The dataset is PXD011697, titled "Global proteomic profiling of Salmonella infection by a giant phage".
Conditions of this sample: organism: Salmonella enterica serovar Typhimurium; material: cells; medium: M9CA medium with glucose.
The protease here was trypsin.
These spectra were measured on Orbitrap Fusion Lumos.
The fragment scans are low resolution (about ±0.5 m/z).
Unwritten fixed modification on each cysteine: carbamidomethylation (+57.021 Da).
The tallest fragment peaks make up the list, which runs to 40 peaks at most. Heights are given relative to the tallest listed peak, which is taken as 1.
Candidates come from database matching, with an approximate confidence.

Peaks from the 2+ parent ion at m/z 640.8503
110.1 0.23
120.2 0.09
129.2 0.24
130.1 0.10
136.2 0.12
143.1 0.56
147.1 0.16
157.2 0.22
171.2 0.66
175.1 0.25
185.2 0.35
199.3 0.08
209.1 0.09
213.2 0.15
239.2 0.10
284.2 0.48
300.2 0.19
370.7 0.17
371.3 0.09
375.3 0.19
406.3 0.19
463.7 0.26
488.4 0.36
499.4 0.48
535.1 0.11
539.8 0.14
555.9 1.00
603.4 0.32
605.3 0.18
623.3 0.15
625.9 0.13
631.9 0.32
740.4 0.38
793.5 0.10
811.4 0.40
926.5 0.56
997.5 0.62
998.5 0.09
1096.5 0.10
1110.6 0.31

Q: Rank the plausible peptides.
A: AVLADAHDISLR 0.99

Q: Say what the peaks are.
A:
- y1 +R, 175.1
- y3 +SL, 375.3
- y4 +I, 488.4
- y5 +D, 603.4
- y6 +H, 740.4
- y6^2, 370.7
- y7 +A, 811.4
- y7^2, 406.3
- y8 +D, 926.5
- y8^2, 463.7
- y9 +A, 997.5
- y9^2, 499.4
- y10 +L, 1110.6
- y10^2, 555.9
- y11^2 +V, 605.3
- b2 +AV, 171.2
- b3 +L, 284.2
- y1-H2O, 157.2
- a2, 143.1
- b8 or y7-H2O, 793.5
- p-H2O^2, 631.9
- H immonium, 110.1
- y9+i, 998.5